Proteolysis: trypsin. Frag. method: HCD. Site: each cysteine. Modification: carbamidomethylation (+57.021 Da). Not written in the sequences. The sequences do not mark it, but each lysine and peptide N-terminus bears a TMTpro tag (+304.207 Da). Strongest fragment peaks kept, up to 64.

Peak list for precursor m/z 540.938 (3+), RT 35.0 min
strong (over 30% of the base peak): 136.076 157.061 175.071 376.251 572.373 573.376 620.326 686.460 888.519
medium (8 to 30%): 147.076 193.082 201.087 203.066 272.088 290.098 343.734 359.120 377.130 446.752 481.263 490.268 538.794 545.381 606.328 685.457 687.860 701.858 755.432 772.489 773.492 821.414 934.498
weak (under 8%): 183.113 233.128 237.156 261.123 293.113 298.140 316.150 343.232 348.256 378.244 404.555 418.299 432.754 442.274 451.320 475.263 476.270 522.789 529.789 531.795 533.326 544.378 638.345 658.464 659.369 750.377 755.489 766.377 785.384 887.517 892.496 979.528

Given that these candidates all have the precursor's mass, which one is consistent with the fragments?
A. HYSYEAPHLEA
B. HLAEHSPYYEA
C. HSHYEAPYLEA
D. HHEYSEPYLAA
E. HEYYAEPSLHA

B
The counts of b and y ions that match are 3 for A, 10 for B, 3 for C, 3 for D and 2 for E.

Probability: 99%
Explained peaks: [(442.274, "b1+"), (755.432, "b4+"), (892.496, "b5+"), (446.752, "b5++"), (979.528, "b6+"), (490.268, "b6++"), (538.794, "b7++"), (620.326, "b8++"), (701.858, "b9++"), (766.377, "b10++"), (201.087, "y2-H2O+"), (481.263, "b6-H2O++"), (529.789, "b7-H2O++"), (136.076, "imm. Y")]